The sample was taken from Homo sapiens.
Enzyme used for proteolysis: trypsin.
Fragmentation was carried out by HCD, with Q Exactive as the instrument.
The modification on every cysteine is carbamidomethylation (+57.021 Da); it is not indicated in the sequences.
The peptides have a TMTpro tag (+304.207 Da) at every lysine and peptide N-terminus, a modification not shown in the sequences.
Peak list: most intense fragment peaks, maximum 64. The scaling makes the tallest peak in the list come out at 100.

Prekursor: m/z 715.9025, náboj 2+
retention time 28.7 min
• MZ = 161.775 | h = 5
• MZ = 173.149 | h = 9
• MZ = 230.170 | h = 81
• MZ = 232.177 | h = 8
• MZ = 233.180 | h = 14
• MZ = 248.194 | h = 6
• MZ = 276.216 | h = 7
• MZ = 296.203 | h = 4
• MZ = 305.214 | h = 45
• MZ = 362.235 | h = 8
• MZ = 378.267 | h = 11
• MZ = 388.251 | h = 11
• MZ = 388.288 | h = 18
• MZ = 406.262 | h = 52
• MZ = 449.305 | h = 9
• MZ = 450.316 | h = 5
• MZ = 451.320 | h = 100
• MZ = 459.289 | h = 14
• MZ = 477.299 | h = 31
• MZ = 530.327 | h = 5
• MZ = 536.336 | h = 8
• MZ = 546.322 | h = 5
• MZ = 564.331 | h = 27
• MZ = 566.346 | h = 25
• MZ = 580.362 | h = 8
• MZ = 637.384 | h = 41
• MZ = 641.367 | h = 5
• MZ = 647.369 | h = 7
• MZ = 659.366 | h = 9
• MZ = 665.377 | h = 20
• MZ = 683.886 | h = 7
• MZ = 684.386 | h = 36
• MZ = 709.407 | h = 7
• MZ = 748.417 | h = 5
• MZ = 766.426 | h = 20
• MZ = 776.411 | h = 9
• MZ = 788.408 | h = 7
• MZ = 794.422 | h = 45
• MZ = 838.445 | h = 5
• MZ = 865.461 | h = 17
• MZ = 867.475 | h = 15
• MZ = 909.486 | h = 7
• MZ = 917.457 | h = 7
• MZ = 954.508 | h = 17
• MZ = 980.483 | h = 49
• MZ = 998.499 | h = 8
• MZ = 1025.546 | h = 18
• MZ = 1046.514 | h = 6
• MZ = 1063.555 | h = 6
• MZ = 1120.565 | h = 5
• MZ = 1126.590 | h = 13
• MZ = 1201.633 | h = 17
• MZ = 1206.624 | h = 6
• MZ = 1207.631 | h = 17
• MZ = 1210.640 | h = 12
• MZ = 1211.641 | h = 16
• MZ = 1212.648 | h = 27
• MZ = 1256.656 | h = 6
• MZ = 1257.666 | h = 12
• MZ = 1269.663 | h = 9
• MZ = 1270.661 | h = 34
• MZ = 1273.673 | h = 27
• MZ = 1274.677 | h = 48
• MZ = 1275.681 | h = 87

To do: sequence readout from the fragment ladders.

The precursor's neutral mass is 1429.790 Da, given m/z 715.9025 and charge 2+.

For the y series, read from the C-terminus and start from water plus a proton (19.018):
y1 451.320: +432.302 = K(+304.21)
y2 566.346: +115.026 = D
y3 637.384: +71.038 = A
y4 766.426: +129.042 = E
y5 867.475: +101.049 = T
y6 954.508: +87.033 = S
y7 1025.546: +71.038 = A
Step from the final y ion to the whole peptide (MH+): 405.25 = T with the terminal +304.21

b series from the N-terminal end, starting value H+ (1.007):
b1 406.262: +405.255 = T with the terminal +304.21
b2 477.299: +71.037 = A
b3 564.331: +87.032 = S
b4 665.377: +101.046 = T
b5 794.422: +129.045 = E
b6 865.461: +71.039 = A
b7 980.483: +115.022 = D
From the last b ion to the whole peptide (MH+ - H2O): 432.30 = K(+304.21)

The matching peptide is TASTEADK; 1429.791 Da is its calculated mass.

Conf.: firm
Peak identities: intact tag 305.214, a1+ 378.267, b1+ 406.262, a2+ 449.305, y1+ 451.320, b2-H2O+ 459.289, b2+ 477.299, a3+ 536.336, b3-H2O+ 546.322, b3+ 564.331, y2+ 566.346, y3+ 637.384, b4-H2O+ 647.369, b4+ 665.377, y4-H2O+ 748.417, y4+ 766.426, b5-H2O+ 776.411, b5+ 794.422, b6+ 865.461, y5+ 867.475, y6+ 954.508, b7+ 980.483, y7+ 1025.546